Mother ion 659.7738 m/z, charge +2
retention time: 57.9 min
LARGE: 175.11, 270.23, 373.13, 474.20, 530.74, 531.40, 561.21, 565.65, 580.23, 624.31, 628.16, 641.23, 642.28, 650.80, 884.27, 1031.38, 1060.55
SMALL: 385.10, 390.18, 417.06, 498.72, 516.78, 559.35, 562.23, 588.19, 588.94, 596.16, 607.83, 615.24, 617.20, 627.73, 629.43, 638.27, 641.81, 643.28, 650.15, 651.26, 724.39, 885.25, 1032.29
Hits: {"STVM(ox)C(cam)YSPSDR": "secure, 99%"}
Modifications: oxidation on M4 and carbamidomethylation on C5
Theoretical neutral mass: 1317.5329 Da
Mass error: +0.1 ppm
Explained intensity: 27%
Bond coverage: 7 of 10
From protein: Ankyrin repeat and LEM domain-containing protein 2 (Ankle2, Q6P1H6)
Residues: 880-890
Marked peaks: 175.11 y1 | 417.06 b4-H2O | 474.20 y4 | 561.21 y5 | 565.65 y9^2 | 650.80 precursor-H2O^2 | 724.39 y6 | 884.27 y7 | 885.25 y7 13C | 1031.38 y8 | 1032.29 y8 13C

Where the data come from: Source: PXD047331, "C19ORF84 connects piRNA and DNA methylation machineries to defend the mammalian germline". The sample originates from Mus musculus. Enzymatic digestion was performed using trypsin. Recorded with HCD fragmentation (instrument: Orbitrap Fusion Lumos). Fragment m/z values are accurate only to about 0.5.